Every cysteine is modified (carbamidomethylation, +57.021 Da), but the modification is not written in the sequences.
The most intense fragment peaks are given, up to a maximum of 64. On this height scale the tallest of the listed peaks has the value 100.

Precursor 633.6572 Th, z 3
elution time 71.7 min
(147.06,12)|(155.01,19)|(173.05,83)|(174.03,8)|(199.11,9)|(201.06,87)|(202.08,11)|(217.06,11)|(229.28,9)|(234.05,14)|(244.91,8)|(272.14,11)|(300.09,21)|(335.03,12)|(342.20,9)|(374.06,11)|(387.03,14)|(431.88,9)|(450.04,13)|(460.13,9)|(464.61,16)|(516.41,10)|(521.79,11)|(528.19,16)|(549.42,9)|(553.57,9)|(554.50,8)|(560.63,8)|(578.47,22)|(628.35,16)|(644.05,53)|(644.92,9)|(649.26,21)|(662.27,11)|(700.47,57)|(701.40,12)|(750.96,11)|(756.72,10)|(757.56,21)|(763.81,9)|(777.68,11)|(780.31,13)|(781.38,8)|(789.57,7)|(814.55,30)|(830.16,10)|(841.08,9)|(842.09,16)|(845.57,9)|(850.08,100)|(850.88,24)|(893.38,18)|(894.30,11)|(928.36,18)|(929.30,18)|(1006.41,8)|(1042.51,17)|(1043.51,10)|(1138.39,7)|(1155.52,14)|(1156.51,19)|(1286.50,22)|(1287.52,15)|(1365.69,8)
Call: AEADLIMLNHEIVDTSK - 99%
Calculated mass: 1897.9455 Da
Precursor error: +2.2 ppm
Source protein: Nicotinate phosphoribosyltransferase (pncB, D6GR96)
Position in protein: 371-387
Order taken from the database: A1-E2, H10-E11, I12-V13
Marked peaks: y1 (147.06), a2 (173.05), b2 (201.06), y2-NH3 (217.06), y2 (234.05), b3 (272.14), y3 (335.03), b4 (387.03), y4 (450.04), y8^2 (464.61), y9^2 (521.79), y10^2 (578.47), y11^2 (644.05), y6 (662.27), y12^2 (700.47), y13^2 (756.72), y14^2 (814.55), y15^2 (850.08), y8 (928.36), y9 (1042.51), y9 iso1 (1043.51), y10-NH3 (1138.39), y10 (1155.52), y11 (1286.50), y11 iso1 (1287.52)

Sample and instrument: The origin of the sample is Filifactor alocis. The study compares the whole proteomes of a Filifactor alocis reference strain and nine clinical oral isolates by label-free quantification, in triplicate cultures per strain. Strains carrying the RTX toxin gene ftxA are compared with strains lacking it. The sample: material: cells; medium: fastidious anaerobe agar; time: 3 days; extract: tryptic digest (PreOmics iST). Cleaved with trypsin. Peptides were fragmented with HCD and the spectra were recorded on Orbitrap Fusion. Fragment tolerance: 0.5 m/z.